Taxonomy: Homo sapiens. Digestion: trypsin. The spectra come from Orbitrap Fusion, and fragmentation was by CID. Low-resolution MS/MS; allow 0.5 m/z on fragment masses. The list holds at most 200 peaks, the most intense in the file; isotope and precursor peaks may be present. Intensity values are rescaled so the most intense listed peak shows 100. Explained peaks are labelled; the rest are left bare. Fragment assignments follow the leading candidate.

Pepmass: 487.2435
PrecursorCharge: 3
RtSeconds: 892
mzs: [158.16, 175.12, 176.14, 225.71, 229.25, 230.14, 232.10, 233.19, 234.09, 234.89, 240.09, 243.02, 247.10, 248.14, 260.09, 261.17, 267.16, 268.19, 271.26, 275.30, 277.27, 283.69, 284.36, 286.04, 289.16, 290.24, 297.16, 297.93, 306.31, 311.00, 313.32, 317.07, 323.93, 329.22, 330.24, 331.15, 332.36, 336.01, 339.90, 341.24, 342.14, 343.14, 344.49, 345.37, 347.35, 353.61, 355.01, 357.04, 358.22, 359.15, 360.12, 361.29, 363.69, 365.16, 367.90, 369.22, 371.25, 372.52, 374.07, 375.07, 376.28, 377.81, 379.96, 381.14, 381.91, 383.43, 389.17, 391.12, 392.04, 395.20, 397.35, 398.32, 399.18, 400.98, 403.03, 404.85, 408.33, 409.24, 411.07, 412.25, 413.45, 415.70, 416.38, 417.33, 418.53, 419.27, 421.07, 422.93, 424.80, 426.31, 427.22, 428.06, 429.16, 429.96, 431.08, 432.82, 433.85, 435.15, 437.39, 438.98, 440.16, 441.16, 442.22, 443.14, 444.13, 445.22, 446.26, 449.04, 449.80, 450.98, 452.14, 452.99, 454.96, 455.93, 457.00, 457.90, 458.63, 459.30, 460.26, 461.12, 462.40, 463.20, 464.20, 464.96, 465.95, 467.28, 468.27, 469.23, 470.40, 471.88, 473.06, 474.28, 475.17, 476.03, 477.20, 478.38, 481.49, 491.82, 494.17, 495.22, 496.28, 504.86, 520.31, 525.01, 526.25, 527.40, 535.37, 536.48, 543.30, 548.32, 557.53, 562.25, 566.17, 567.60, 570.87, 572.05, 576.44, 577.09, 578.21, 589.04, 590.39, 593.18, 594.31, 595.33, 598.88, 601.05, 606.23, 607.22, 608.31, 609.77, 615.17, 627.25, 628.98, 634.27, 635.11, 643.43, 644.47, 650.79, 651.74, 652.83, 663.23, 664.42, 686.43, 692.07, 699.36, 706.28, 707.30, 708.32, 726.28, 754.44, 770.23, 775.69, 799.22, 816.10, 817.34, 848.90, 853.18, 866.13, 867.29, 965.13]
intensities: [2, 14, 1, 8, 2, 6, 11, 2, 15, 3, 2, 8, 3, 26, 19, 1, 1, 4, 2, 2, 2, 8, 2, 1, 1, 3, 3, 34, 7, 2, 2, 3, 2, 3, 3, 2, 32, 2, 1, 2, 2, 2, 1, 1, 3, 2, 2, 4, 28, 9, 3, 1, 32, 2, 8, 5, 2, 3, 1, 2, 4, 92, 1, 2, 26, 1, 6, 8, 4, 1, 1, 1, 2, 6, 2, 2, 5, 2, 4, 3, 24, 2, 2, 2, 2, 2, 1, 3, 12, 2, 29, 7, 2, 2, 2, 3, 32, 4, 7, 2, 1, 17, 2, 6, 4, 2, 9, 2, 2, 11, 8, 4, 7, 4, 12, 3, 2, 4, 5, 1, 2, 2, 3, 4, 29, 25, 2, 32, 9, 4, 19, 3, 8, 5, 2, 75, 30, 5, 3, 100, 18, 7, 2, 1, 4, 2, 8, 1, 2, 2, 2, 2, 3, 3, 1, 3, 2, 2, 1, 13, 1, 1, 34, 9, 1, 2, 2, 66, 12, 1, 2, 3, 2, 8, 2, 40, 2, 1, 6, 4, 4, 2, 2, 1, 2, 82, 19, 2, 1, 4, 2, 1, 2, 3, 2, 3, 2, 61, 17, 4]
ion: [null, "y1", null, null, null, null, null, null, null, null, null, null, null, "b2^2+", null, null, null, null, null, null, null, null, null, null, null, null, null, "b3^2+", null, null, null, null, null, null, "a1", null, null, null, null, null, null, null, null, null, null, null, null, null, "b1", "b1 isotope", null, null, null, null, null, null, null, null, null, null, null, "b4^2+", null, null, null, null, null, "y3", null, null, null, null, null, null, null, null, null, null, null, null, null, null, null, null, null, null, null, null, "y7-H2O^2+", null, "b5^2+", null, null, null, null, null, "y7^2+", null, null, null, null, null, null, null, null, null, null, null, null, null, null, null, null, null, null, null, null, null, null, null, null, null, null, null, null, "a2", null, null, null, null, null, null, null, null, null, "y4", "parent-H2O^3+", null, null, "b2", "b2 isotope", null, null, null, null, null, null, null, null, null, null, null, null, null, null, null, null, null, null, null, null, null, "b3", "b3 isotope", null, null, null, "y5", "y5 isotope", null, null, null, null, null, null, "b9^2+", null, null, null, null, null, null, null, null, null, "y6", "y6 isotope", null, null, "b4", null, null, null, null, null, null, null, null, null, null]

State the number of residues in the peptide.
Residues: 10.

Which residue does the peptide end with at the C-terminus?
R (arginine).

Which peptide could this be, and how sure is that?
[+229.1629]-QHVC[+57.0215]VESTDR
Assignment confidence: secure

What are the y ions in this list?
y1, y3, y4, y5, y6 and y7.